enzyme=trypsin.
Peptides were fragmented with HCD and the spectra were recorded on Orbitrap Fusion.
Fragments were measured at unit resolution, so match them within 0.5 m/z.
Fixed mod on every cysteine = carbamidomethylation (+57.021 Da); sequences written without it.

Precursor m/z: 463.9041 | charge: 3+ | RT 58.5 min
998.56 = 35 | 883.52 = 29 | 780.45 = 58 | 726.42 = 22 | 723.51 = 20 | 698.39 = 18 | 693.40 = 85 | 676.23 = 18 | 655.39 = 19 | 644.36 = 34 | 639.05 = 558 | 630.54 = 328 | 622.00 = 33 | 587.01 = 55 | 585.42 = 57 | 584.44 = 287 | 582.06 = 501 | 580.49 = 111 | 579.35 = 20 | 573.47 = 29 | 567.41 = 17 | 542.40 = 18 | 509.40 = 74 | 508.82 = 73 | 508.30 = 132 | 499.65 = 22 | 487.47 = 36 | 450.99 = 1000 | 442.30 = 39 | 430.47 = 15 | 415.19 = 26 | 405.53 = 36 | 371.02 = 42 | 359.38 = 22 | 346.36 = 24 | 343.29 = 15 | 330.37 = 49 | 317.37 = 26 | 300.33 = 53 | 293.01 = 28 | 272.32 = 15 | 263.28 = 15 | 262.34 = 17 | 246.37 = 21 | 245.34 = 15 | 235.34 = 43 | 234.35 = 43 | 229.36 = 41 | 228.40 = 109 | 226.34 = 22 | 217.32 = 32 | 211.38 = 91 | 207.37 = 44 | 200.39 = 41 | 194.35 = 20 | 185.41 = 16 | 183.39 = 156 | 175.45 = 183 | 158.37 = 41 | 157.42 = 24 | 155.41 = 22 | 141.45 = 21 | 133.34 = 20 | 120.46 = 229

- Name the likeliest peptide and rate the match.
  LNFDCRPGALAR [firm, 99%]

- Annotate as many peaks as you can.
  y1 175.45; y2 246.37; y3 359.38; y5 487.47; y6 584.44; y6++ 293.01; y7++ 371.02; y8++ 450.99; y10++ 582.06; y11++ 639.05; b2 228.40; y1-NH3 158.37; b2-NH3 211.38; a2 200.39; immonium F 120.46; y6 isotope 585.42